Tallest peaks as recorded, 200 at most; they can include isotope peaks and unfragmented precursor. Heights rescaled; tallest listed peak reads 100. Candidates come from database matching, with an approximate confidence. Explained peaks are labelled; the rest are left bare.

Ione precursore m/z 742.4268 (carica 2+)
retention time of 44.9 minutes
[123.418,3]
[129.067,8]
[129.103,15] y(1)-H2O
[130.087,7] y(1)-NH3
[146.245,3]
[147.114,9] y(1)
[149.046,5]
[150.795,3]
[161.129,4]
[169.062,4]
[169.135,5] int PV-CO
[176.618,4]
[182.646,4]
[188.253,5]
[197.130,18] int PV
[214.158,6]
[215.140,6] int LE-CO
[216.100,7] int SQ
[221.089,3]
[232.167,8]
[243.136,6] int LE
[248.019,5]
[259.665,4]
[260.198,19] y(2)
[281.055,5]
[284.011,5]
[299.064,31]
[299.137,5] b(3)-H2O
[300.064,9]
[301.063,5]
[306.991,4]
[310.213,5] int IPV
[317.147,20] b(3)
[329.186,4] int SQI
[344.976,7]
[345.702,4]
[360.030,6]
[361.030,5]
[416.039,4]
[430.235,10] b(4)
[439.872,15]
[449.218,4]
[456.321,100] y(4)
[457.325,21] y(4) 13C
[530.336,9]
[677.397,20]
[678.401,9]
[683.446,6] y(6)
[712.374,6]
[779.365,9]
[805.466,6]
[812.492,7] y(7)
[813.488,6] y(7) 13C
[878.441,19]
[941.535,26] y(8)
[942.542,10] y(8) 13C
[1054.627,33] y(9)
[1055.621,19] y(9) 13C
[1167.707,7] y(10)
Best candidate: TSQILEENIPVLK
P(correct): 0.99
Next best: nothing close
Modifications: none; Formula: C66H114N16O22; Monoisotopic mass: 1482.8294 Da; Precursor mass error: +6.5 ppm; Explained intensity: 60%; Cleavages seen: 8 of 12; Protein match: Breast carcinoma-amplified sequence 4 (BCAS4, Q8TDM0); Position in protein: 89-101

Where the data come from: Sample from Homo sapiens. Fragmented using HCD.